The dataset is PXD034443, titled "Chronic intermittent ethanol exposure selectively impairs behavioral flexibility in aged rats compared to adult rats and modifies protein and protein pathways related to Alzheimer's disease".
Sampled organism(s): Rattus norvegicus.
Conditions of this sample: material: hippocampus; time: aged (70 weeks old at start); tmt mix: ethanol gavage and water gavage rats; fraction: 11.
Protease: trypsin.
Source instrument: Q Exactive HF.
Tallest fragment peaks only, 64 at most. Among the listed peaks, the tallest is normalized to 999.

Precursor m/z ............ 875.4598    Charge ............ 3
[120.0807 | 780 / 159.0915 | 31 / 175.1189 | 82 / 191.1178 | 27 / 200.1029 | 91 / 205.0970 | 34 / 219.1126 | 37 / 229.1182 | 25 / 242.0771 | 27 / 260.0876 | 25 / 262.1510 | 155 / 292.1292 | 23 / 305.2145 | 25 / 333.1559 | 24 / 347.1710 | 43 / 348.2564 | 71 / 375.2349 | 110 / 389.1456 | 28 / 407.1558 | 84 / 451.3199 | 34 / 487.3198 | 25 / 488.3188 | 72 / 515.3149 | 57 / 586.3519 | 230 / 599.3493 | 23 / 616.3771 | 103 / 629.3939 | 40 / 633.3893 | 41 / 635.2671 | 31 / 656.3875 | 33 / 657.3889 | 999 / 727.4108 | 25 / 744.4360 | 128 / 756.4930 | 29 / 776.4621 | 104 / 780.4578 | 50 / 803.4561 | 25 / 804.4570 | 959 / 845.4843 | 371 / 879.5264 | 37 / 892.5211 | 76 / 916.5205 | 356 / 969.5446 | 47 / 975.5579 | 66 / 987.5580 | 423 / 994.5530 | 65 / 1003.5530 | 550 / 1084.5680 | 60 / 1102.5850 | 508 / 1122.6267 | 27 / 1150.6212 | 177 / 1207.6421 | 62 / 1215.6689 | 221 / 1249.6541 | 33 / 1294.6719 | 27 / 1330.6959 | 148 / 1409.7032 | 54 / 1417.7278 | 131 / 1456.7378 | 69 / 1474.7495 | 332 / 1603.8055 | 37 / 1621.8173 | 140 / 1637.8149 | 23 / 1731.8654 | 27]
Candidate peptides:
1. [TMTpro]-E[Dehydrated]VAAFAQFGSDLDAATQQLLSR, probability 0.85
Mods: a TMTpro tag on the N-terminus and dehydration on E1 | Calculated mass: 2623.3567 Da | Precursor error: +0.3 ppm | Intensity explained: 93% | Precursor neutral mass: 2623.358 Da | Residues whose order the peaks leave open: E1-V2, A6-Q7
Identified fragments:
175.1189  y1+
262.1510  y2+
375.2349  y3+
488.3188  y4+
616.3771  y5+
744.4360  y6+
845.4843  y7+
916.5205  y8+
987.5580  y9+
1102.5850  y10+
1215.6689  y11+
1330.6959  y12+
1417.7278  y13+
1474.7495  y14+
1621.8173  y15+
515.3149  b2+
586.3519  b3+
657.3889  b4+
804.4570  b5+
1003.5530  b7+
1150.6212  b8+
1207.6421  b9+
1294.6719  b10+
1409.7032  b11+
1637.8149  b13+
599.3493  y5-NH3+
727.4108  y6-NH3+
969.5446  y9-H2O+
1084.5680  y10-H2O+
1456.7378  y14-H2O+
1603.8055  y15-H2O+
1731.8654  y16-H2O+
487.3198  a2+
629.3939  a4+
776.4621  a5+
975.5579  a7+
1122.6267  a8+
191.1178  internal AF-CO
200.1029  internal AQ
205.0970  internal FG
219.1126  internal AF
229.1182  internal DL
242.0771  internal GSD-H2O
260.0876  internal GSD
292.1292  internal FGS
333.1559  internal QFG
347.1710  internal FAQ
407.1558  internal FGSD
120.0807  imm. F
305.2145  intact tag